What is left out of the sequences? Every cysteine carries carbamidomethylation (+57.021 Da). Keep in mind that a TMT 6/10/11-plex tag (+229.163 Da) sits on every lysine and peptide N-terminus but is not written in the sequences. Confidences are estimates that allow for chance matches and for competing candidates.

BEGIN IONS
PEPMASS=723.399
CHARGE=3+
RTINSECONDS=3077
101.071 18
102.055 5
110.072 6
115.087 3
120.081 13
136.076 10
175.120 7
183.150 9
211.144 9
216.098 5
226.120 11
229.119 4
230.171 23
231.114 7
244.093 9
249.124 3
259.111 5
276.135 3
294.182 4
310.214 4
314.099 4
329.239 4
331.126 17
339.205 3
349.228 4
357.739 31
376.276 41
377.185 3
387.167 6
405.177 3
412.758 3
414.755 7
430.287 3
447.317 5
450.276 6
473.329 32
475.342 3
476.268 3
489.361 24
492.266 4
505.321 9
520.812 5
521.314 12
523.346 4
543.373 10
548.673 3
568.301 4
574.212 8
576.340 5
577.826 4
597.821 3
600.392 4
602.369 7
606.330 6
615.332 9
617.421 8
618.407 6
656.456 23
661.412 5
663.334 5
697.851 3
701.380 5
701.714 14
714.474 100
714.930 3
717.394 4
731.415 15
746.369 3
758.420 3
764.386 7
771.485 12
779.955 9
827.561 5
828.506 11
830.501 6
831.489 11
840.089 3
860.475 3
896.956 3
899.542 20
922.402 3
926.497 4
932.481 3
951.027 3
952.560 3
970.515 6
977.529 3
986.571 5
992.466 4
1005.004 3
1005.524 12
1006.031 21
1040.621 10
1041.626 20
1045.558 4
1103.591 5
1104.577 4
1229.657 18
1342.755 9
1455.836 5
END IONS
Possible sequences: {"SGAAQGLAEVMAGLGVEK with a sodium ion in place of a proton (+21.982 Da); the site is not settled": "40%"}
Observed mass: 2167.175 Da
Peak identities:
y1: 376.276
y2: 505.321
y4: 661.412
y17++: 926.497
b6: 701.380
y3-NH3++: 294.182
precursor-H2O+++: 717.394
imm Q: 101.071
imm E: 102.055
tag ion: 230.171

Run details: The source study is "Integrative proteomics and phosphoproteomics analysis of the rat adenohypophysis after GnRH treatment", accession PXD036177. Taxonomy: Rattus norvegicus. Experimental condition: material: adenohypophysis; multiplexed conditions: negative control and GnRH (gonadorelin) treated. Enzyme used for proteolysis: trypsin. These are HCD spectra acquired on Q Exactive HF.